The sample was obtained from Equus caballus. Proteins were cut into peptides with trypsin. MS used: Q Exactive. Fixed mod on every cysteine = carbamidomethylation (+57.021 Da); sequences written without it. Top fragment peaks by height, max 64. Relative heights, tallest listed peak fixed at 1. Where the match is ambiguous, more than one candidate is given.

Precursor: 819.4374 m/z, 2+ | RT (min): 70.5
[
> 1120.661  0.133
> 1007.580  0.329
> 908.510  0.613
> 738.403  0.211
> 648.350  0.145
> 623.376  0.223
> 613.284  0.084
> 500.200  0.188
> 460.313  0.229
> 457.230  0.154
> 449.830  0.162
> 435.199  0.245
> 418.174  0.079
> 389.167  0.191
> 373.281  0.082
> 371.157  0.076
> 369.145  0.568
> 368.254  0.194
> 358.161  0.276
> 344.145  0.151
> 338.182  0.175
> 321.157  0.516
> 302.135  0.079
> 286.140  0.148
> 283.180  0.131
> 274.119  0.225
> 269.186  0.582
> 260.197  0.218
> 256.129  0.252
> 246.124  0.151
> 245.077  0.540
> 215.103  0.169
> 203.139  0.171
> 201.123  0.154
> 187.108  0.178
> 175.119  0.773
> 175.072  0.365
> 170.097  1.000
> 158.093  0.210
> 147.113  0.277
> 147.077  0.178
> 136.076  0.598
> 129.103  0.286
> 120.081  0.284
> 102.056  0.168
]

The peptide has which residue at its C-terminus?
That is lysine (K).

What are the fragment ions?
102.056 -> immonium E, 129.103 -> y1-H2O, 136.076 -> immonium Y, 147.077 -> a2, 147.113 -> y1, 175.072 -> b2, 256.129 -> b3-H2O, 260.197 -> y2, 286.140 -> internal GID, 302.135 -> internal SVD, 344.145 -> internal VDE, 358.161 -> internal DEL, 371.157 -> b4-H2O, 373.281 -> y3, 389.167 -> b4, 457.230 -> internal VDEL, 460.313 -> y4, 500.200 -> b5-H2O, 613.284 -> b6-H2O, 623.376 -> y5, 738.403 -> y6, 908.510 -> y8, 1007.580 -> y9, 1120.661 -> y10

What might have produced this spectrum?
SSVDELVGIDYSLLK (high)

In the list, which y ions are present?
y1, y2, y3, y4, y5, y6, y8, y9 and y10.

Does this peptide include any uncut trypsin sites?
It has none.